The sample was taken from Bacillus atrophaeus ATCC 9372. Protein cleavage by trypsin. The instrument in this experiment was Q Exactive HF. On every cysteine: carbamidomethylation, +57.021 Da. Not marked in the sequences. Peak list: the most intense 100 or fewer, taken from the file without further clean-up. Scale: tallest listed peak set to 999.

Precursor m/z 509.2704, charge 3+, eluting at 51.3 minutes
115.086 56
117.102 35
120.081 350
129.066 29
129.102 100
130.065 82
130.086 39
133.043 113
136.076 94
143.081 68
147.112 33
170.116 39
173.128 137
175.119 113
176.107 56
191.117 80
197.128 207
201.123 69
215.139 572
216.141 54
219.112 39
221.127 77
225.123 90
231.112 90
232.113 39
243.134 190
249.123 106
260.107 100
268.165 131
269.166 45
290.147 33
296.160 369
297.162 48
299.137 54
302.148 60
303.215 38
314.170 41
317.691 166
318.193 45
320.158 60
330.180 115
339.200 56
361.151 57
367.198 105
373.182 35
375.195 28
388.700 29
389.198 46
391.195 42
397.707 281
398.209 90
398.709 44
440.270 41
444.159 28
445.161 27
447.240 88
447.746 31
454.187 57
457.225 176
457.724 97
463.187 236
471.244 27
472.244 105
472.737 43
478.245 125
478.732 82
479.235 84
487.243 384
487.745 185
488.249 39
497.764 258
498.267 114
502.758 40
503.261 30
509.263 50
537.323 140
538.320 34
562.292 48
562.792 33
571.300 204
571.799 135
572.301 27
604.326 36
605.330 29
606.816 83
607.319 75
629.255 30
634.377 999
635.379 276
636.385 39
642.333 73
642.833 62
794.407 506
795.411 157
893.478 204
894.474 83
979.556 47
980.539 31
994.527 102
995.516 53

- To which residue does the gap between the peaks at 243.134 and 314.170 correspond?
  gap=71.036; residue=alanine (A); residue mass=71.037

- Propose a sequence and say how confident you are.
  1. ELAAFTVCPPHKR (confidence 0.99)

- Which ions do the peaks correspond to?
  115.09  int. AA-CO
120.08  immonium F
133.04  immonium C(cam)
143.08  int. AA
173.13  int. TV-CO
175.12  y1
191.12  int. AF-CO
201.12  int. TV
215.14  a2
216.14  a2+i
219.11  int. AF
221.13  int. FT-CO
225.12  b2-H2O
231.11  int. FT-H2O
232.11  int. VC-CO
243.13  b2
249.12  int. FT
260.11  int. VC
290.15  int. AAF
296.16  b3-H2O
297.16  b3-H2O+i
302.15  int. AFT-H2O
303.22  y2
314.17  b3
317.69  y5^2
318.19  y5^2+i
320.16  int. AFT
361.15  int. TVC
367.20  b4-H2O
389.20  y6-NH3^2
391.20  int. AAFT
397.71  y6^2
398.21  y6^2+i
398.71  y6^2+2i
440.27  y3
447.24  y7^2
447.75  y7^2+i
497.76  y8^2
498.27  y8^2+i
537.32  y4
562.29  y9-H2O^2
562.79  y9-H2O^2+i
571.30  y9^2
571.80  y9^2+i
572.30  y9^2+2i
606.82  y10^2
607.32  y10^2+i
634.38  y5
635.38  y5+i
636.39  y5+2i
642.33  y11^2
642.83  y11^2+i
794.41  y6
795.41  y6+i
893.48  y7
894.47  y7+i
994.53  y8

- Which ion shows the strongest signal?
  Assignment for m/z 634.377: y5, i.e. the last 5 residues (PPHKR), charge 1+.

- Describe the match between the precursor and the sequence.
  The computed m/z is 509.2696; the error is therefore +1.5 ppm.